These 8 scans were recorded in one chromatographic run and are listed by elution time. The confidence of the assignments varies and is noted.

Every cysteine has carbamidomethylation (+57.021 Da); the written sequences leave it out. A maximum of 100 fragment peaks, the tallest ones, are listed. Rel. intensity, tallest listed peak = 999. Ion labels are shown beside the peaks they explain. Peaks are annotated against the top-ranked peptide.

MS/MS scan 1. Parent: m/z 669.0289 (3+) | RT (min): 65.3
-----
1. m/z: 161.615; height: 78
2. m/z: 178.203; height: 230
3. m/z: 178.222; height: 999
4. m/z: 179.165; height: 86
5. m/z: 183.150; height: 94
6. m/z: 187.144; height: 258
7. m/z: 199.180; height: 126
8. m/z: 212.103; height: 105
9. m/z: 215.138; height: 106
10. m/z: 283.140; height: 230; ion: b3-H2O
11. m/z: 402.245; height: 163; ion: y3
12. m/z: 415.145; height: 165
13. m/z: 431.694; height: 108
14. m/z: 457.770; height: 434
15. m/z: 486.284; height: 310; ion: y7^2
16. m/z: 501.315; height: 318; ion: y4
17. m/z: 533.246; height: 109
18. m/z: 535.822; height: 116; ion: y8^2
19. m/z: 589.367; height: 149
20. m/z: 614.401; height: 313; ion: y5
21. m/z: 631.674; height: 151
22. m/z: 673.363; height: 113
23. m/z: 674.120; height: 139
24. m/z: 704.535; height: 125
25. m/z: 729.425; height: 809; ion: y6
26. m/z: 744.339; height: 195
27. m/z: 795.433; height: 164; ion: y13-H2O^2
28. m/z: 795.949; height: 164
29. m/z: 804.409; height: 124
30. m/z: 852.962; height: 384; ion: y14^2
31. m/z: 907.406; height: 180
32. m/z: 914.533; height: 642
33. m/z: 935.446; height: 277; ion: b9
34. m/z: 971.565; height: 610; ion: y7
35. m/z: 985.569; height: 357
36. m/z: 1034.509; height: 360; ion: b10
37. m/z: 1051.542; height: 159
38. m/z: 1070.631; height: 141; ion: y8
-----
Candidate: N[Deamidated]GKPISSSYVK[GG]DLVVQR
Certainty: fairly high
Bond coverage: 7 of 16; Source protein: ATP-dependent 6-phosphofructokinase, liver type (PFKL, P17858); Species: Homo sapiens; Precursor neutral mass: 2004.065 Da; Stretches of unproven order: N1-K3, P4-Y9, V15-R17

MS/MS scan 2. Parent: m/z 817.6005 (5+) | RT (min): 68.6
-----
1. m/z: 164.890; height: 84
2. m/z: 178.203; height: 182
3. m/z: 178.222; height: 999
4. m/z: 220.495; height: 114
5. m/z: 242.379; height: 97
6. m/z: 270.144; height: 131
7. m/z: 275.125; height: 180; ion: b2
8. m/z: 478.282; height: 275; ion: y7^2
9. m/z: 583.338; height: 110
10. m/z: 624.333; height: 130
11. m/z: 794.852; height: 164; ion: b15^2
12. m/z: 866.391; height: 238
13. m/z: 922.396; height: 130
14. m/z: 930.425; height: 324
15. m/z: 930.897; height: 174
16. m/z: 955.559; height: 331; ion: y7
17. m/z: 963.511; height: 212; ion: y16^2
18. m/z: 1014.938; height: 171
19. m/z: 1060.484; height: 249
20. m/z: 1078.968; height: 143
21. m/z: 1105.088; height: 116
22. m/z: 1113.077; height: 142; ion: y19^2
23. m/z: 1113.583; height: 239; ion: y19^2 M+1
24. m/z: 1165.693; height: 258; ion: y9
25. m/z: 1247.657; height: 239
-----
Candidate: HHPSNKEEEGLAN[Deamidated]GSAAEPAMPNTYGVEPLPQEVLK[GG]K
Certainty: low
Other contenders: HHPSN[Deamidated]KEEEGLANGSAAEPAMPNTYGVEPLPQEVLK[GG]K - very low
Precursor neutral mass: 4082.966 Da

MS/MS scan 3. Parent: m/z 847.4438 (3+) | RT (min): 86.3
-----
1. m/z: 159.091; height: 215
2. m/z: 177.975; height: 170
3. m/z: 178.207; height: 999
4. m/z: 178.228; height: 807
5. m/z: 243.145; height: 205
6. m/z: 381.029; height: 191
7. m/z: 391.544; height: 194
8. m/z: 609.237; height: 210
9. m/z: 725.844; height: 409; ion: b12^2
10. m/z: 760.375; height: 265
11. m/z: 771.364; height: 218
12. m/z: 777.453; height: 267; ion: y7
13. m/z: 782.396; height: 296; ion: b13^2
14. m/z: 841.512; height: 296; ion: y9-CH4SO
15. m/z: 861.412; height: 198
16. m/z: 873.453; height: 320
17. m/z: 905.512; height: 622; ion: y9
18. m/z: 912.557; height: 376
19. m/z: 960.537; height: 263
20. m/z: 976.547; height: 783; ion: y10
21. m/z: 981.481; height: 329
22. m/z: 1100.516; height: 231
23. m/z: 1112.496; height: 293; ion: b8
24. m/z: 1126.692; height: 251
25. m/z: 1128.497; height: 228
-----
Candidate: FYHSGK[GG]FMPAGLIAGASLLM[Oxidation]VAK with an M+1 precursor
Certainty: low
Precursor neutral mass: 2539.310 Da (M+1 peak)

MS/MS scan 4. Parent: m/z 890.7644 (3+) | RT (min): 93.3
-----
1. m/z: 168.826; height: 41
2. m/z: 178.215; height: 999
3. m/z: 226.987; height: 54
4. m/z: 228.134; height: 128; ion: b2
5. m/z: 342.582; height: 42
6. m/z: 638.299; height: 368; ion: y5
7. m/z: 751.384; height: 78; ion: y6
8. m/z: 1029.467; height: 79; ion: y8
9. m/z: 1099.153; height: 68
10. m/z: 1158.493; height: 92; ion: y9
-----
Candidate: LNLSQDEIK[GG]QEVEDYLPSFCK with an M+1 precursor
Certainty: fairly high
Bond coverage: 5 of 20; Source protein: DNA replication ATP-dependent helicase/nuclease DNA2 (DNA2, P51530); Species: Homo sapiens; Precursor neutral mass: 2669.271 Da (M+1 peak); Stretches of unproven order: L1-N2, L3-V12, D14-Y15, P17-K21

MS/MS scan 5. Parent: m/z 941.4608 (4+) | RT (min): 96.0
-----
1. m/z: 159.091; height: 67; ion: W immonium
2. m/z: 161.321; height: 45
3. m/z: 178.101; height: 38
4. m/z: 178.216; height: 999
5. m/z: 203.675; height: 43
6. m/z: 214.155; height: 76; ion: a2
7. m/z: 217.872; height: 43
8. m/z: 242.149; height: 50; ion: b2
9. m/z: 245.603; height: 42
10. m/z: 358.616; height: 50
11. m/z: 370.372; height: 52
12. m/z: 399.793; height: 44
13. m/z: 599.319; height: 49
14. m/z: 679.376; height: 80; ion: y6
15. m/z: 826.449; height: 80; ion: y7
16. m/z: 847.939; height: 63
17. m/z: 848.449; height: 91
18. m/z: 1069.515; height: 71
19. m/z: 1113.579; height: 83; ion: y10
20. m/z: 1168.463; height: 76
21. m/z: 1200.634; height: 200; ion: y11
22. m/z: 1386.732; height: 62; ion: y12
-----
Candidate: QLPCNCHGSMPGK[GG]TAIELGPLWSSSLFNTGFLK with an M+1 precursor
Certainty: low
Precursor neutral mass: 3761.814 Da (M+1 peak)

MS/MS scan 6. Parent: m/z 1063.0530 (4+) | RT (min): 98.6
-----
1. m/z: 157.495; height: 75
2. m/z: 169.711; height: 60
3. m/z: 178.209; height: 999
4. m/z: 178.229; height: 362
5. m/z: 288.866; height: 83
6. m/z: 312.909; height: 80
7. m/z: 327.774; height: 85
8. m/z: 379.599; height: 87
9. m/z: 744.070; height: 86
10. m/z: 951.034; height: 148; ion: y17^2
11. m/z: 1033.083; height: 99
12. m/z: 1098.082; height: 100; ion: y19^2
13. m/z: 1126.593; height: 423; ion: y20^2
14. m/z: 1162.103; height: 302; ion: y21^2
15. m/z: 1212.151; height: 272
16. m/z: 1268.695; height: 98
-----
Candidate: DVNTNSENWAVVK[GG]AALVAGMYPNLVHVDRENLVLTGPK with an M+1 precursor
Certainty: low
Precursor neutral mass: 4248.183 Da (M+1 peak)

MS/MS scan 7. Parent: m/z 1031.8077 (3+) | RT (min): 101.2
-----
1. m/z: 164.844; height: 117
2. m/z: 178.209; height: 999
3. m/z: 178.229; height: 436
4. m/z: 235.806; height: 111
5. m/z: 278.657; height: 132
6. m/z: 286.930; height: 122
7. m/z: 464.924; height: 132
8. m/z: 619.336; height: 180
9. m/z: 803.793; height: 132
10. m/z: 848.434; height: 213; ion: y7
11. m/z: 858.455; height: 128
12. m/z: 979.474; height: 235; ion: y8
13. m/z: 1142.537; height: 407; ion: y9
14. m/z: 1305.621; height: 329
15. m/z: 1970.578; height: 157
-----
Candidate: GFEYDGK[GG]INAWDLYYYMTQTEELK with an M+2 precursor
Certainty: low
Precursor neutral mass: 3092.401 Da (M+2 peak)

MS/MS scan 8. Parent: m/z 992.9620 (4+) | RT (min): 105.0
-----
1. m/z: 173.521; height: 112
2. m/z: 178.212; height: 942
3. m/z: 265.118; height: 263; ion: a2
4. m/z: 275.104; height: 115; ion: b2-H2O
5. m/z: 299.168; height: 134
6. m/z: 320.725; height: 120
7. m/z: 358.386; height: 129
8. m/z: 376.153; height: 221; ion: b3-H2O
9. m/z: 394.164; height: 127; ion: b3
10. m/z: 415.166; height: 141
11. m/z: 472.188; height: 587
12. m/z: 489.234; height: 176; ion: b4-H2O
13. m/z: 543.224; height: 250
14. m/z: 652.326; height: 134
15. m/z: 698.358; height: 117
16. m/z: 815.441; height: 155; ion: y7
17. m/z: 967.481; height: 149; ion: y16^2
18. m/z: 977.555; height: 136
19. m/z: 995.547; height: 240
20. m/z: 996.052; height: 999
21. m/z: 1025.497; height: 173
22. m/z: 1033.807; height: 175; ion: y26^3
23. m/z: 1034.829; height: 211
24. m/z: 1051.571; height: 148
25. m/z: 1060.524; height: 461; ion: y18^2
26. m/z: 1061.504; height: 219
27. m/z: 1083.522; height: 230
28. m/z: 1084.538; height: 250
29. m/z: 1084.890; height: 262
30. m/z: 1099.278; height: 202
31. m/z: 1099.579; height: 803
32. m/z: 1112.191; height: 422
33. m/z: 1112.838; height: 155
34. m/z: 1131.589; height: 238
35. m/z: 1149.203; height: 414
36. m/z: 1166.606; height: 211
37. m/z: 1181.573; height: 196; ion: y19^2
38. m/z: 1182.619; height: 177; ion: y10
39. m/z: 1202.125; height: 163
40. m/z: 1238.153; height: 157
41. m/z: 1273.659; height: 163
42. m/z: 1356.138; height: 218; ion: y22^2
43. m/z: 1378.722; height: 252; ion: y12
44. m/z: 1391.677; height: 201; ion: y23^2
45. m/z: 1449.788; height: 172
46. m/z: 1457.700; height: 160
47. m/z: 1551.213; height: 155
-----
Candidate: EYTLQSFGEMADSFK[GG]ADYFNMPVHMVPTELVEK with an M+1 precursor
Certainty: fairly high
Bond coverage: 10 of 32; Source protein: Lysine-specific demethylase 5C (KDM5C, P41229); Species: Homo sapiens; Precursor neutral mass: 3967.819 Da (M+1 peak); Stretches of unproven order: E1-T3, L4-F7, G8-M10, D12-F14, A16-D17, Y18-M21, P22-V23, H24-V26, P27-K33

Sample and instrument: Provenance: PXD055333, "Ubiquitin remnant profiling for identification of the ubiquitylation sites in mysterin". The sample was taken from Homo sapiens. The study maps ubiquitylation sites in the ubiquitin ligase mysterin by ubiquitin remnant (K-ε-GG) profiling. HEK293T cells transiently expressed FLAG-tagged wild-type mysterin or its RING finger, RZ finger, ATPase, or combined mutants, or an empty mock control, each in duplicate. Sample conditions: strain: HEK293T; material: cells; genotype: mysterin RING finger mutant (H4014N) overexpression; extract: K-ε-GG ubiquitin remnant peptide enrichment. Proteins were cut into peptides with trypsin. Spectra were recorded on Orbitrap Fusion Lumos using HCD fragmentation.